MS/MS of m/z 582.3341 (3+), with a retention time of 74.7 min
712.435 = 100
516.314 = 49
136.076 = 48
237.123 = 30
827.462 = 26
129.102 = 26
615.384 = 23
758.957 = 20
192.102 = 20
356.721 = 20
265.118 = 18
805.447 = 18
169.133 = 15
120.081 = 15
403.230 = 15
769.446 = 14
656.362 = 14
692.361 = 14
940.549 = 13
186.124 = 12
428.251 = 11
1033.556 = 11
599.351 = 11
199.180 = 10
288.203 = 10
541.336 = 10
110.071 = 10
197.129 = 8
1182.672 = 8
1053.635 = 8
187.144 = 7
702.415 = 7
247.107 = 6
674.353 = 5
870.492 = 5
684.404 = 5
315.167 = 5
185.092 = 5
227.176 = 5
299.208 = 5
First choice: YTIGKEIIDPVLDRI
Match confidence: secure
PTMs: none | Chemical formula: C80H133N19O24 | Precursor mass error: +1.9 ppm | Share of listed intensity explained: 76% | Protein: Tubulin alpha-4A chain (TUBA4A, P68366) | Position in protein: 108-122 | Protein's organism: Homo sapiens | Order not fixed by the main ion series: Y1-T2, G4-K5, R14-I15
Annotation:
mz,ion
136.076,immonium Y
169.133,PV-CO internal
186.124,GK internal
197.129,PV internal
199.180,II-CO internal
227.176,II internal
237.123,a2
247.107,b2-H2O
265.118,b2
288.203,y2
299.208,IGK internal
315.167,GKE internal
356.721,y6^2+
403.230,y3
428.251,IGKE internal
516.314,y4
615.384,y5
674.353,b6-H2O
684.404,y12^2+
692.361,b6
712.435,y6
805.447,b7
827.462,y7
940.549,y8
1033.556,b9
1053.635,y9
1182.672,y10

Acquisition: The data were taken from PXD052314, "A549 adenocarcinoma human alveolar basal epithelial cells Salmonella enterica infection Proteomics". The study's record names Escherichia coli and Homo sapiens. The sample: strain: A549; material: cells. No protease was added before measurement. How were the spectra acquired? On Orbitrap Exploris 480, using HCD.